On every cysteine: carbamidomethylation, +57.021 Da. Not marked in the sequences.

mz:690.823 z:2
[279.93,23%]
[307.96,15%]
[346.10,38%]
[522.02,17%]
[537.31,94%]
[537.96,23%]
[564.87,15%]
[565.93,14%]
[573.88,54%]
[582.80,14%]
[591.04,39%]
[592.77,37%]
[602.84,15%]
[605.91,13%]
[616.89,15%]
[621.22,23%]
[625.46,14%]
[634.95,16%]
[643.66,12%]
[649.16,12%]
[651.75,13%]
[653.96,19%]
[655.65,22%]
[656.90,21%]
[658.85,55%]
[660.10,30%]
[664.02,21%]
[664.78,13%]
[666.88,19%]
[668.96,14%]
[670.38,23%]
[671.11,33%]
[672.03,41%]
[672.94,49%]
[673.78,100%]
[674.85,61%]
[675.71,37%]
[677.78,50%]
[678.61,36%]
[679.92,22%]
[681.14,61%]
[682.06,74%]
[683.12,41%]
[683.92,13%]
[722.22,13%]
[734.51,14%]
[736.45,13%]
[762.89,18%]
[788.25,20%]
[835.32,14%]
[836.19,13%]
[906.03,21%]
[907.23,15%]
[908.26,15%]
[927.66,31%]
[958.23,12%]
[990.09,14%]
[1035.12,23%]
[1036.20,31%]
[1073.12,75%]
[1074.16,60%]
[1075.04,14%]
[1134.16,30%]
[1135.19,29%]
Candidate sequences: {"M(ox)VVEALEAMDEK": "secure, 99%"}
Modified residues: oxidation on M1
Monoisotopic mass: 1379.6313 Da
Bond coverage: 7 of 11
Measured neutral mass: 1379.631 Da
Stretches of unproven order: M1-V2, A5-L6, D10-K12
Peak identities:
| m/z | ion |
|---|---|
| 522.02 | y4 |
| 592.77 | y5 |
| 658.85 | b6 |
| 906.03 | y8 |
| 990.09 | b9 |
| 1035.12 | y9 |
| 1134.16 | y10 |

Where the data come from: Enzymatic digestion was performed using trypsin. The experiment used CID for fragmentation. MS2 resolution: low (0.5 m/z tolerance).